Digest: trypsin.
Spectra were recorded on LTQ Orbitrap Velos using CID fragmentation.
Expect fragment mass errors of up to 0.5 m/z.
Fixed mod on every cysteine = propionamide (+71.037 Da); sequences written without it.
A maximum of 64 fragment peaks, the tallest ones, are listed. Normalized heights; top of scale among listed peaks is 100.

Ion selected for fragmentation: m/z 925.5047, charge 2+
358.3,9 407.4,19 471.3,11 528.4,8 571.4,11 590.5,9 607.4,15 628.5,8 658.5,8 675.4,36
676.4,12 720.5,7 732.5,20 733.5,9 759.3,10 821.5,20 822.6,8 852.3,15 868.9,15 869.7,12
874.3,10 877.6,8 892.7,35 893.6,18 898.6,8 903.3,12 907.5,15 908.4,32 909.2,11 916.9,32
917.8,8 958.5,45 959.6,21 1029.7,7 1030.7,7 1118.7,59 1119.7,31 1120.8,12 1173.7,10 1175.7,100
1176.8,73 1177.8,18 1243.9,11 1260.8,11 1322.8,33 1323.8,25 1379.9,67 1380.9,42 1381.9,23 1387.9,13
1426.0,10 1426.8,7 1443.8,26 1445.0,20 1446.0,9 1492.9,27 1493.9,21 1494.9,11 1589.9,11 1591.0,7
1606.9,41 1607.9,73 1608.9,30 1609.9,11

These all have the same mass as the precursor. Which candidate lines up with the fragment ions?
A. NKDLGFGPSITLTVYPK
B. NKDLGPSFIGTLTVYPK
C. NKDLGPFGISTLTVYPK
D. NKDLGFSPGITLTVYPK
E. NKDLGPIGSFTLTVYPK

The answer is A. Per candidate, the matched b and y ions number 22 for A, 17 for B, 18 for C, 20 for D and 17 for E.

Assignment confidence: very high
Explained peaks:
y3	407.4
y5	607.4
y6	720.5
y7	821.5
y10	1118.7
y11	1175.7
y12	1322.8
y13	1379.9
y14	1492.9
y15	1607.9
y16++	868.9
b3	358.3
b4	471.3
b5	528.4
b6	675.4
b7	732.5
b10	1029.7
b12	1243.9
b14	1443.8
b15	1606.9
y5-NH3	590.5
b6-NH3	658.5
b9-H2O	898.6
b14-H2O	1426.0
b15-NH3 or y15-H2O	1589.9
precursor-H2O++	916.9
b6 13C	676.4
b7 13C	733.5
y7 13C	822.6
y10 13C	1119.7
y11 13C	1176.8
y12 13C	1323.8
y13 13C	1380.9
b14 13C	1445.0
y14 13C	1493.9
y15 13C	1608.9